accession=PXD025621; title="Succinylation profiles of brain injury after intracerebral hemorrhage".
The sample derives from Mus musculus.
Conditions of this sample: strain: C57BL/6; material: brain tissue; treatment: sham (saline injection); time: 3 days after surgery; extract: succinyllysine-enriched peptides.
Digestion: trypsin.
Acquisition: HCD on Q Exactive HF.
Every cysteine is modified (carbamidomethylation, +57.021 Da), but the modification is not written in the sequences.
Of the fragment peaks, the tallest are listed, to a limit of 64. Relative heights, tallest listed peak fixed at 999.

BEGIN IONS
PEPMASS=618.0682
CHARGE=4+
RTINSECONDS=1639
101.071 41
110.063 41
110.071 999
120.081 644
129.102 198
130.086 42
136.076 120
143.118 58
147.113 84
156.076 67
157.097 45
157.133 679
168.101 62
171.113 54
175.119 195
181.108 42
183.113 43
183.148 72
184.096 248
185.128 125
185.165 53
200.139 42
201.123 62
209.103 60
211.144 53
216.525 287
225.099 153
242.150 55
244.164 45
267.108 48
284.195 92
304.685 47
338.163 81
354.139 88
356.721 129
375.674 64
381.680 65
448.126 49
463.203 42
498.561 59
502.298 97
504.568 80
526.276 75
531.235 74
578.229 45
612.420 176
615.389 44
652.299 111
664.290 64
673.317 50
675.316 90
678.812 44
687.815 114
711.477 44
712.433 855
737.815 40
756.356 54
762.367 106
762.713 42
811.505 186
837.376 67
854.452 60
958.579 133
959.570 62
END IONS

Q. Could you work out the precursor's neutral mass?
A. Neutral mass = 4 × (m/z − 1.00728) = 2468.244 Da.

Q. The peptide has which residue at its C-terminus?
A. Arginine [R].

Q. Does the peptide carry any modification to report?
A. Yes, the peptide has succinylation on K20.

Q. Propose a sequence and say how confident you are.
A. AISHEHSPSDLEAHFVPLVK(succ)R
P(correct): 0.99

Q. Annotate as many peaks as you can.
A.
110.071 → H immonium
712.433 → y5+
157.133 → a2+
120.081 → F immonium
175.119 → y1+
811.505 → y6+
225.099 → int(SH)
958.579 → y7+
356.721 → y5++
185.128 → b2+
687.815 → b13++
652.299 → b12++
502.298 → y3+
675.316 → b6+
354.139 → int(SHE)
338.163 → b6++
504.568 → b14+++
531.235 → b10++
183.148 → int(PL-CO)
381.680 → b7++
168.101 → y3+++
201.123 → int(IS)
854.452 → y14++
209.103 → int(AH)
756.356 → b14++
211.144 → int(PL)
267.108 → int(HE)
244.164 → a3+
678.812 → b13-H2O++
615.389 → y4+
183.113 → int(IS-H2O)
181.108 → int(AH-CO)

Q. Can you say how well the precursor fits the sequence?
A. The mass error is -0.5 ppm, as the calculated m/z is 618.0685.